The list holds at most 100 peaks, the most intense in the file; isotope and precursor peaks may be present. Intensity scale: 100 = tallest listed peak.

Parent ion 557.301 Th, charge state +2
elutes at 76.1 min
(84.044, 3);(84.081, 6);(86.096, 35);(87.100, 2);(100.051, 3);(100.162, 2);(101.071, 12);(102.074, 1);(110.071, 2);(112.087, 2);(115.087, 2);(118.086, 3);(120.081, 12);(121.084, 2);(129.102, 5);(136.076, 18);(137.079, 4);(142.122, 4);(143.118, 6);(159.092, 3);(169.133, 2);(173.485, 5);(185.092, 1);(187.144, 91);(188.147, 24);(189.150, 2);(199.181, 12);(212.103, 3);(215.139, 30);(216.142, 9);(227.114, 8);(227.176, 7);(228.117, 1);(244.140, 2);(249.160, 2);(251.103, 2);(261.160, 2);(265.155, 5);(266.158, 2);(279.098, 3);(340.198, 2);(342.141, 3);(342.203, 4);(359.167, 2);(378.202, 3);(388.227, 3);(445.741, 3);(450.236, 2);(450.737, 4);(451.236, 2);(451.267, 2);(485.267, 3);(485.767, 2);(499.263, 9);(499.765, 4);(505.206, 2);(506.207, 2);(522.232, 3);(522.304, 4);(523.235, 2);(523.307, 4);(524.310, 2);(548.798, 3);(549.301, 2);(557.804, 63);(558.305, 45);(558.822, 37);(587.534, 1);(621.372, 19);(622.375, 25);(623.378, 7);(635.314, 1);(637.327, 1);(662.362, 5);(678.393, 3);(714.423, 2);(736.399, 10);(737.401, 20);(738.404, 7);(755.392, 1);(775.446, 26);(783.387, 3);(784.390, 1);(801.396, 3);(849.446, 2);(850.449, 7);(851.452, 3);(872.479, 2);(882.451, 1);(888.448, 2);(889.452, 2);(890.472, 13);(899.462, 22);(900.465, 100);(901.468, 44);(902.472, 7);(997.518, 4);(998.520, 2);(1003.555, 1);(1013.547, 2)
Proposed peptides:
1. TLYDSRLFV (very strong, 99%)
PTMs: none; Calculated mass: 1112.5866 Da; Bond coverage: 5 of 8; Protein: Trafficking protein particle complex subunit 9 (TRAPPC9, Q96Q05); Residues: 109-117; Protein's organism: Homo sapiens; Measured neutral mass: 1112.587 Da; Stretches of unproven order: T1-L2, S5-L7
Fragment assignments: 118.086 (y1), 265.155 (y2), 621.372 (y5), 736.399 (y6), 899.462 (y7), 450.236 (y7++), 215.139 (b2), 378.202 (b3), 849.446 (b7), 187.144 (a2), 359.167 (DSR internal), 522.232 (YDSR internal), 86.096 (Imm-L/I), 112.087 (Imm-R-NH3), 120.081 (Imm-F), 136.076 (Imm-Y), 87.100 (Imm-L/I isotope), 121.084 (Imm-F isotope), 137.079 (Imm-Y isotope), 188.147 (a2 isotope), 189.150 (a2 2nd isotope), 216.142 (b2 isotope), 523.235 (YDSR internal isotope)

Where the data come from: The specimen is from Homo sapiens. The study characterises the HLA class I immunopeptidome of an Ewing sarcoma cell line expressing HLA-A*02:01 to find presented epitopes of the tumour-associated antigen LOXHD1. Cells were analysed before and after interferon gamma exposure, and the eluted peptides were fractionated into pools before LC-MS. Experimental condition: run type: fraction series; strain: SK-N-MC expressing HLA-A*02:01; material: cells; health: Ewing sarcoma; treatment: interferon gamma; dose: 100 IU/mL; time: 24 h; extract: HLA class I peptides (bb7.2 immunoprecipitation); fraction: 6. Which protease was used? None; the peptides were measured undigested. For these measurements the instrument was Orbitrap Fusion and fragmentation was done by HCD.